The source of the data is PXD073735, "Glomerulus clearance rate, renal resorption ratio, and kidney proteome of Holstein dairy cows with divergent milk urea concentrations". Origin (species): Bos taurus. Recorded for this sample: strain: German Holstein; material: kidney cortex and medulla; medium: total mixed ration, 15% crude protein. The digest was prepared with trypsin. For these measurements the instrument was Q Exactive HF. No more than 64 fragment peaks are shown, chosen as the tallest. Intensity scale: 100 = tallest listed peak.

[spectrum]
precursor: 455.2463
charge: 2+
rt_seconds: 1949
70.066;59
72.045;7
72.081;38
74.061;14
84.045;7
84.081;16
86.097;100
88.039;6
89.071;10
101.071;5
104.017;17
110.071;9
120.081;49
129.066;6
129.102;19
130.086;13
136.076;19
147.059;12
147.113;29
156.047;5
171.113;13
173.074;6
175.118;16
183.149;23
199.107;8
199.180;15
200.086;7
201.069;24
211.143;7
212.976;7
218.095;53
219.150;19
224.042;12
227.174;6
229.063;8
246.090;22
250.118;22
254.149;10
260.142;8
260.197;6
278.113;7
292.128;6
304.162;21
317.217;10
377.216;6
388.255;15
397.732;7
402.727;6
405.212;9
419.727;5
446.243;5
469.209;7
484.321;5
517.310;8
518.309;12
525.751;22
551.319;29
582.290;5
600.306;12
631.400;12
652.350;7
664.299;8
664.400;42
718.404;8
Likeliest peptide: AC[Propionamide]LYAGIK
Probability: 99%
Modifications: propionamide on C2
Molecular formula: C41H68N10O11S
Calculated mass: 908.4790 Da
Mass error: -1.0 ppm
Intensity explained: 40%
Source protein: Glutamine synthetase (GLUL, P15103)
Species: Bos taurus
Annotation: 84.081 = imm K-NH3 | 86.097 = imm L/I | 129.102 = y1-H2O | 130.086 = y1-NH3 | 136.076 = imm Y | 147.113 = y1 | 218.095 = a2 | 246.090 = b2 | 260.197 = y2 | 292.128 = YAG internal | 317.217 = y3 | 388.255 = y4 | 405.212 = LYAG internal | 419.727 = y7^2+ | 446.243 = parent-H2O^2+ | 551.319 = y5 | 664.400 = y6